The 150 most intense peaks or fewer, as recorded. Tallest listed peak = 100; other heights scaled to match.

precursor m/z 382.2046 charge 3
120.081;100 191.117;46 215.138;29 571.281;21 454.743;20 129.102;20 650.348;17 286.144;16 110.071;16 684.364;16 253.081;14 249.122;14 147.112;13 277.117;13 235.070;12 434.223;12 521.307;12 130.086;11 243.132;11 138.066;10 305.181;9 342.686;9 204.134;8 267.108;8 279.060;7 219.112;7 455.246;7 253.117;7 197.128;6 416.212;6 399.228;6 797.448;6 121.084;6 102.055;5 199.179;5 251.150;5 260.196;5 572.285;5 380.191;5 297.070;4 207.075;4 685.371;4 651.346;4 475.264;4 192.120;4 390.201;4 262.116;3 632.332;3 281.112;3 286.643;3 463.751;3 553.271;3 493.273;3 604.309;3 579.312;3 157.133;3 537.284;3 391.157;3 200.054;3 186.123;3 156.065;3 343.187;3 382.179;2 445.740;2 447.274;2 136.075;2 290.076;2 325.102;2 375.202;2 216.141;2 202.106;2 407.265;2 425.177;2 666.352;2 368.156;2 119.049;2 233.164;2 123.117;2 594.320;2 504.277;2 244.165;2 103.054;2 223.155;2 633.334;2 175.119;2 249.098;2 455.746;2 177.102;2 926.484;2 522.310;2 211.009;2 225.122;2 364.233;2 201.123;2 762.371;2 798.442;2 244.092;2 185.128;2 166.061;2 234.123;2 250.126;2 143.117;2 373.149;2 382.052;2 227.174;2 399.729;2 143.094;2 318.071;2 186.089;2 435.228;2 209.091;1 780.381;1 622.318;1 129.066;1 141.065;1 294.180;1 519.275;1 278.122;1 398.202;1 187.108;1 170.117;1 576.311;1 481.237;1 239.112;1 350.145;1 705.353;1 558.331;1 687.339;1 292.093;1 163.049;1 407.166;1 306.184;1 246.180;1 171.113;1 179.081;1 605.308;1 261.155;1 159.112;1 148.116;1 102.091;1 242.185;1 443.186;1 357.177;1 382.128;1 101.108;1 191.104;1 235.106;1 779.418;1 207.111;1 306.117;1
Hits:
#1 AFELLHETGK [very strong]
PTMs: none; Elemental formula: C52H81N13O16; Theoretical neutral mass: 1143.5924 Da; Precursor error: -0.4 ppm; Share of listed intensity explained: 70%; Source protein: Beta-xylosidase-like protein (DDB_G0288289, Q54J53); Position in protein: 353-362; Measured neutral mass: 1143.592 Da; Order taken from the database: none
Peaks accounted for: 147.11: y(1) +K, 204.13: y(2) +G, 305.18: y(3) +T, 434.22: y(4) +E, 571.28: y(5) +H, 286.14: y(5)^2+, 684.36: y(6) +L, 342.69: y(6)^2+, 797.45: y(7) +L, 399.23: y(7)^2+, 926.48: y(8) +E, 463.75: y(8)^2+, 537.28: y(9)^2+ +F, 219.11: b(2) +AF, 129.10: y(1)-H2O, 130.09: y(1)-NH3, 186.12: y(2)-H2O, 187.11: y(2)-NH3, 416.21: y(4)-H2O, 553.27: y(5)-H2O, 666.35: y(6)-H2O, 454.74: y(8)-H2O^2+, 191.12: a(2), 199.18: LL-CO internal, 215.14: EL-CO internal, 223.16: LH-CO internal, 225.12: EL-H2O internal, 227.17: LL internal, 239.11: HE-CO internal, 243.13: EL internal, 249.10: HE-H2O internal, 249.12: FE-CO internal, 251.15: LH internal, 267.11: HE internal, 277.12: FE internal, 350.15: HET-H2O internal, 364.23: LLH internal, 368.16: HET internal, 380.19: LHE internal, 390.20: FEL internal, 425.18: HETG internal, 481.24: LHET internal, 493.27: ELLH internal, 101.11: imm(K), 102.06: imm(E), 110.07: imm(H), 120.08: imm(F), 121.08: imm(F) M+1, 148.12: y(1) M+1, 192.12: a(2) M+1, 216.14: EL-CO internal M+1, 250.13: FE-CO internal M+1, 278.12: FE internal M+1, 286.64: y(5)^2+ M+1, 306.18: y(3) M+1, 343.19: y(6)^2+ M+1, 399.73: y(7)^2+ M+1, 435.23: y(4) M+1, 455.25: y(8)-H2O^2+ M+1, 455.75: y(8)-H2O^2+ M+2, 572.29: y(5) M+1, 685.37: y(6) M+1

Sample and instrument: Species listed for the study: Dictyostelium discoideum and Salmonella enterica subsp. enterica serovar Typhimurium str. 14028S. Recorded for this sample: fraction: gel slice 5. The protein sample was treated with trypsin for digestion. Instrument: Q Exactive (fragmentation by HCD).